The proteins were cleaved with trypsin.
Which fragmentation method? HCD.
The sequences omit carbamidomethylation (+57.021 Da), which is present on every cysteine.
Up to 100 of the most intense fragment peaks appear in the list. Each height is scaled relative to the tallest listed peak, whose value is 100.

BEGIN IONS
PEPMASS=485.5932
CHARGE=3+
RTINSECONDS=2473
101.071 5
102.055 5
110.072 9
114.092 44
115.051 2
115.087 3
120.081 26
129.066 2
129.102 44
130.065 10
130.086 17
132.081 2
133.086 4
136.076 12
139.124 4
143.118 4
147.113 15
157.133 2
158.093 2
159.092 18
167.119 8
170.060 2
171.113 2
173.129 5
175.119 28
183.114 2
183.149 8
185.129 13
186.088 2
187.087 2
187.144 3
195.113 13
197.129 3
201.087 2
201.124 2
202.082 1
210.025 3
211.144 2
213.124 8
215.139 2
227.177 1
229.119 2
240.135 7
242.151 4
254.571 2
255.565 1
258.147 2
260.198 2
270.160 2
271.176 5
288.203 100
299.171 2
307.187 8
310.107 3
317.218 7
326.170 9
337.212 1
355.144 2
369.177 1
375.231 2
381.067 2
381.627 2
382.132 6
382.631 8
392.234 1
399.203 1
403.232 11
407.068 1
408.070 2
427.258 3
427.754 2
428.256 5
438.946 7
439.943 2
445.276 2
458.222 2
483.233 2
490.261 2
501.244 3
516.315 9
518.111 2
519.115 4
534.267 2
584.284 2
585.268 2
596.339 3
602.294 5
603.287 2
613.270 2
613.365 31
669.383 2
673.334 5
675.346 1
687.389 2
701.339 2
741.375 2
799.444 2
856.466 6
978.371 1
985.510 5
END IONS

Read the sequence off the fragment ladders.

Precursor m/z = 485.5932, charge = 3+, neutral mass = 1453.758 Da.

y ladder (C-terminus first), start = water + proton (19.018):
y1 175.119: +156.101 = R
y2 288.203: +113.084 = L/I
y3 403.232: +115.029 = D
y4 516.315: +113.083 = L/I
y5 613.365: +97.050 = P
y6 799.444: +186.079 = W
y7 856.466: +57.022 = G
y8 985.510: +129.044 = E
Interval from the last y ion to the full peptide (MH+): 469.26 = an unresolved gap

Partial sequence: {469.26}EGWPLDLR. L is written for L/I.

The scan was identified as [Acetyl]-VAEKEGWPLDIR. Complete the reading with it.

- [Acetyl]-VAEK: calculated 469.254, observed 469.26
Total: 1453.757 Da calculated, 1453.758 Da from the precursor.

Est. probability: 99%
Annotation: 102.055: Imm-E | 114.092: a_1 | 158.093: y_1-NH3 | 159.092: Imm-W | 175.119: y_1 | 183.149: internal PL-CO | 185.129: a_2 | 195.113: b_2-H2O | 201.087: internal AE | 201.124: internal LD-CO | 211.144: internal PL | 213.124: b_2 | 229.119: internal LD | 240.135: internal EK-H2O | 258.147: internal EK | 271.176: y_2-NH3 | 288.203: y_2 | 307.187: y_5^2 | 326.170: internal PLD | 403.232: y_3 | 458.222: internal AEKE | 501.244: internal KEGW | 516.315: y_4 | 584.284: b_10^2 | 596.339: y_5-NH3 | 613.365: y_5 | 799.444: y_6 | 856.466: y_7 | 985.510: y_8